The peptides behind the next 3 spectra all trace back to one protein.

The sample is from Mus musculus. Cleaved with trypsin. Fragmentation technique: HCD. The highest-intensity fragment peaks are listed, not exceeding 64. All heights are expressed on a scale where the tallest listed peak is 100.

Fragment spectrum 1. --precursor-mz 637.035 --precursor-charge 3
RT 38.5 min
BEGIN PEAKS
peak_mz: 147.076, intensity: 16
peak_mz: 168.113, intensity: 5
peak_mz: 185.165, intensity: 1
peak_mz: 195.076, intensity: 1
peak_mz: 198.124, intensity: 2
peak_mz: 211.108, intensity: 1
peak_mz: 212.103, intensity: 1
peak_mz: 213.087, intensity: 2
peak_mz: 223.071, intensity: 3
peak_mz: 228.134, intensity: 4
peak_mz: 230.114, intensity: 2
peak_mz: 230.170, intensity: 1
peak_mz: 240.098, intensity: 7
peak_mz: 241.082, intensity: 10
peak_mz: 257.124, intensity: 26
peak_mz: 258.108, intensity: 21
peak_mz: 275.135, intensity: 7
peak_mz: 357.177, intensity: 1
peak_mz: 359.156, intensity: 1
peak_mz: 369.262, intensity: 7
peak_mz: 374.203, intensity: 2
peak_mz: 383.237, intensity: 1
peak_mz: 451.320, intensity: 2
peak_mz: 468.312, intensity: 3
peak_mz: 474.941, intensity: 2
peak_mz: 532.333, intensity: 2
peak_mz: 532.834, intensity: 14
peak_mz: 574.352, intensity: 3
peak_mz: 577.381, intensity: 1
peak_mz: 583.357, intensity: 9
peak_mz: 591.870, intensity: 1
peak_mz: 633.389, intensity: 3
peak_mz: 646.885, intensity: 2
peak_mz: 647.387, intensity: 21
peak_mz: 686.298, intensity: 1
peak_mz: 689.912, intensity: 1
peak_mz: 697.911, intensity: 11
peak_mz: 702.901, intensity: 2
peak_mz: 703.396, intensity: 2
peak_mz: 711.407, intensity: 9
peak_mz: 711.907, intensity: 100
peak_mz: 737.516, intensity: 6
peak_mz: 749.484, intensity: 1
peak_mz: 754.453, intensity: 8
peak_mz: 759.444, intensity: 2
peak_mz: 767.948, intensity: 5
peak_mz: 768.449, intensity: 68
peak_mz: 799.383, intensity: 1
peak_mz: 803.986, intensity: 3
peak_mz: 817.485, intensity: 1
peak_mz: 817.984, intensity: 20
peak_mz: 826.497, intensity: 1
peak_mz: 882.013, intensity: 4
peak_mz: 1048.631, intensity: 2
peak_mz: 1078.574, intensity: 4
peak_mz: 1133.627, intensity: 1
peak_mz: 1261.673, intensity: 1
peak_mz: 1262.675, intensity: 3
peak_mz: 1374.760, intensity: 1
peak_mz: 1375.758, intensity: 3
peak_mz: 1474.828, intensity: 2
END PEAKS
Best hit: [TMTpro]-K[TMTpro]PTETQELVQQ
Assignment confidence: 99%
Alternatives: none in contention
Peak identities:
y1: 147.076
TQ-H2O internal: 212.103
VQ internal: 228.134
TQ internal: 230.114
y2-H2O: 257.124
y2-NH3: 258.108
y2: 275.135
y3-NH3: 357.177
ETQ internal: 359.156
b1++: 369.262
y3: 374.203
b3++: 468.312
b4++: 532.834
b5-H2O++: 574.352
b5++: 583.357
b6++: 647.387
PTETQE internal: 686.298
b7-H2O++: 702.901
b7-NH3++: 703.396
b7++: 711.907
b1: 737.516
b8-H2O++: 759.444
b8++: 768.449
b9++: 817.984
b10++: 882.013

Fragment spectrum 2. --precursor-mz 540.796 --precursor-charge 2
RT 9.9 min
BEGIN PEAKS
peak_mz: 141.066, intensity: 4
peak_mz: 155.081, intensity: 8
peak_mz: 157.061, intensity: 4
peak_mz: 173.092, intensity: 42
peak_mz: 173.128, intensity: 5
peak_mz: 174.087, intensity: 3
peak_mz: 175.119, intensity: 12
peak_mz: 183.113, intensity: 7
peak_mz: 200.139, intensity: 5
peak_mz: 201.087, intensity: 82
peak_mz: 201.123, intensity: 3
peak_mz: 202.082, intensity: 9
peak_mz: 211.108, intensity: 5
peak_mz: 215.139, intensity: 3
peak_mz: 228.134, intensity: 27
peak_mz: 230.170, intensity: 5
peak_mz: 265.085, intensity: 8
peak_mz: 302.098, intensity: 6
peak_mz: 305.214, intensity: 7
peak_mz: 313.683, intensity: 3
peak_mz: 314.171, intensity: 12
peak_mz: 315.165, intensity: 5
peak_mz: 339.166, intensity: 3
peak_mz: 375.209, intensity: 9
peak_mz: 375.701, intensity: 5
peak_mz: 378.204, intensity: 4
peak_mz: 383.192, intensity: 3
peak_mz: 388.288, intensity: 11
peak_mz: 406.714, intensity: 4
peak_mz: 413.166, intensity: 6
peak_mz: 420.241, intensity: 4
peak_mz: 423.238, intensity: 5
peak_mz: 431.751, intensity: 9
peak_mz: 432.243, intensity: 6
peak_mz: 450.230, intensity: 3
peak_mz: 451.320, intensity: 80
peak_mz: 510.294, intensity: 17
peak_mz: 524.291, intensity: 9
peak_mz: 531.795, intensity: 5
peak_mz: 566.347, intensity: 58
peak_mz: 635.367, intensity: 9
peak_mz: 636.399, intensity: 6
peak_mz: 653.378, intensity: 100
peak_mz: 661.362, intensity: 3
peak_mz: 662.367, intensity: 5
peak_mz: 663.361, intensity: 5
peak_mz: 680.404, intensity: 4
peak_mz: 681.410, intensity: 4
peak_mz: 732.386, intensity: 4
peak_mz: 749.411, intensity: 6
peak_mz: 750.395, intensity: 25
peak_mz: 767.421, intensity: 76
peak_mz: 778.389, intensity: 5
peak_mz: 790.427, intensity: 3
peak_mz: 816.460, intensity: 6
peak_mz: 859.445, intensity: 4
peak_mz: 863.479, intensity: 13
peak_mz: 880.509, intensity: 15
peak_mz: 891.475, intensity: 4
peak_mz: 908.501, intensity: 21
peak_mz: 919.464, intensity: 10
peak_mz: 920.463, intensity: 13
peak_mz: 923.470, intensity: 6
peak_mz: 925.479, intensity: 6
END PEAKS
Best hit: AELNSDK[TMTpro]
Assignment confidence: 98%
Alternatives: none in contention
Peak identities:
a2: 173.092
NS-CO internal: 174.087
LN-CO internal: 200.139
b2: 201.087
NS internal: 202.082
LN internal: 228.134
whole tag: 305.214
b3: 314.171
LNS internal: 315.165
y4-H2O++: 375.209
y4-NH3++: 375.701
y5-H2O++: 431.751
y5-NH3++: 432.243
y1: 451.320
parent-H2O++: 531.795
y2: 566.347
y3-H2O: 635.367
y3: 653.378
y4-H2O: 749.411
y4-NH3: 750.395
y4: 767.421
y5-NH3: 863.479
y5: 880.509

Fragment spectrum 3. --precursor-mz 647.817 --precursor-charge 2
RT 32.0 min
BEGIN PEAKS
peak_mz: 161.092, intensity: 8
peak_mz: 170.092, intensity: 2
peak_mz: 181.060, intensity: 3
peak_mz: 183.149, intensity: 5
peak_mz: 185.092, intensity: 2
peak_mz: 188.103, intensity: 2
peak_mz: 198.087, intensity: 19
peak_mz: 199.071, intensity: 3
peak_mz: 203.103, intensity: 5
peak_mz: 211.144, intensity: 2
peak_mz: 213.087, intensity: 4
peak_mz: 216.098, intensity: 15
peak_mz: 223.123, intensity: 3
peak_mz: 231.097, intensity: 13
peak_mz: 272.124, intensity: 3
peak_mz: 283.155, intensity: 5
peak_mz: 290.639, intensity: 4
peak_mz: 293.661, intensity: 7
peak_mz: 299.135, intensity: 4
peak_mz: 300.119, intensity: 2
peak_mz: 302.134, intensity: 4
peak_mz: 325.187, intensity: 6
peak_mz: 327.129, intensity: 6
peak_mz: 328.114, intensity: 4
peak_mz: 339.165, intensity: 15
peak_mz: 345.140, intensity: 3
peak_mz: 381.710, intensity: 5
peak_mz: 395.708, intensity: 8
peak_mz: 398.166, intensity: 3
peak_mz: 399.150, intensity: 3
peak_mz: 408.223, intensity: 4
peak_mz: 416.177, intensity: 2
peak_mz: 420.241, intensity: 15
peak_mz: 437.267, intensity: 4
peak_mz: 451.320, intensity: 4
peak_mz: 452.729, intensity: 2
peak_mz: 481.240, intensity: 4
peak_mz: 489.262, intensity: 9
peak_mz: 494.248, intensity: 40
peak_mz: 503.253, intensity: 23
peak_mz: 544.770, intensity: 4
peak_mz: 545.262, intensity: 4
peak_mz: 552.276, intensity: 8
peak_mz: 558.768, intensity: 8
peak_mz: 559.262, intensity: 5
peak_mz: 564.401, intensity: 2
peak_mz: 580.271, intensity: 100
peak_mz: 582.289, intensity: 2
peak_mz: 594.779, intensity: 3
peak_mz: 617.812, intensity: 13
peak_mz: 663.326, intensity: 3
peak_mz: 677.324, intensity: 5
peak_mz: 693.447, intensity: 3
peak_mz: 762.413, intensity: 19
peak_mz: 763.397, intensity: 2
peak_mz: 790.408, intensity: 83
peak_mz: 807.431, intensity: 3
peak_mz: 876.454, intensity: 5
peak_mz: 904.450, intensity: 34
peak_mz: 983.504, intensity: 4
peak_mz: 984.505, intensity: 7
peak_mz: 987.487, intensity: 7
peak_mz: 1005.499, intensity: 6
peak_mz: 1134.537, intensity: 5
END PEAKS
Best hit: [TMTpro]-DC[Carbamidomethyl]PLNTEAA
Assignment confidence: 99%
Alternatives: none in contention
Peak identities:
y2: 161.092
PL-CO internal: 183.149
NT-CO internal: 188.103
NT-H2O internal: 198.087
TE-CO internal: 203.103
PL internal: 211.144
TE-H2O internal: 213.087
NT internal: 216.098
TE internal: 231.097
y3-H2O: 272.124
TEA internal: 302.134
PLN internal: 325.187
NTE-H2O internal: 327.129
NTE internal: 345.140
NTEA internal: 416.177
b1: 420.241
a2: 552.276
b2: 580.271
b3: 677.324
a4: 762.413
b4: 790.408
a5: 876.454
b5: 904.450
b6-H2O: 987.487
b6: 1005.499
b7: 1134.537

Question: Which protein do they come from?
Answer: AP-1 complex subunit beta-1 (Ap1b1, O35643).

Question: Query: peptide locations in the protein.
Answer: AELNSDK (20-26), KPTETQELVQQ (495-505), DCPLNTEAA (862-870).

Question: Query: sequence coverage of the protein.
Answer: 3% coverage, from 27 of 943 residues.